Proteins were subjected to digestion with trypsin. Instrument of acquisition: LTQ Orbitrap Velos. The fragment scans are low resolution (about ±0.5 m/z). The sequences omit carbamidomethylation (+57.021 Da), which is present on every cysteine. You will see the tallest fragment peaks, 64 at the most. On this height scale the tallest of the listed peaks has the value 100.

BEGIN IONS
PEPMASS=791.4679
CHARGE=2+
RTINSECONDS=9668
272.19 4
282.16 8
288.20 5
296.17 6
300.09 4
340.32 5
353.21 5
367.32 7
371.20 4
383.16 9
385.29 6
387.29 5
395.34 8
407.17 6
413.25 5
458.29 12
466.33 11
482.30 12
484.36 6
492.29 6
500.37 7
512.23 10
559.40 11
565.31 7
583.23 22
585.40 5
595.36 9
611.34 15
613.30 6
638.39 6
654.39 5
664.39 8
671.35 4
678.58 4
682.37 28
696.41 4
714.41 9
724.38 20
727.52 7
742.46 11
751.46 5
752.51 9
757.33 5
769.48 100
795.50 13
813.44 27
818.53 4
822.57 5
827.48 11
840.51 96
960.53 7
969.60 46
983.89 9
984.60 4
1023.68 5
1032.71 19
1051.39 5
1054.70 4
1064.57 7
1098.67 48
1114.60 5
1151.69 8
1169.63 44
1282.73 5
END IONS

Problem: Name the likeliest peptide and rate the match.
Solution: VISIAEEAPLTAVLR (firm)

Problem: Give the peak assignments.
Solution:
769.48	y7
840.51	y8
1098.67	y10
969.60	y9
1169.63	y11
813.44	b8
724.38	b7-H2O
795.50	b8-H2O
458.29	y4
466.33	b5-H2O
559.40	y5
742.46	b7
714.41	a7
752.51	y7-NH3
595.36	b6-H2O
282.16	b3-H2O
1151.69	y11-H2O
395.34	b4-H2O
613.30	b6
484.36	b5
288.20	y2
387.29	y3
1282.73	y12
413.25	b4
1023.68	b10
654.39	y6-H2O
822.57	y8-H2O
751.46	y7-H2O
300.09	b3
272.19	a3

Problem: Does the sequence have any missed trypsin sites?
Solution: Zero missed sites.

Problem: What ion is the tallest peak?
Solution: It is y7 at m/z 769.48: the last 7 residues (PLTAVLR), charge 1+.

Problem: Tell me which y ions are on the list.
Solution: y2, y3, y4, y5, y7, y8, y9, y10, y11 and y12.

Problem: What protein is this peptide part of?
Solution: Ubiquitin-fold modifier 1 (CGC21_24840, A0A504XR09), residues 34 to 48; it is shared, with other genes numbering 2.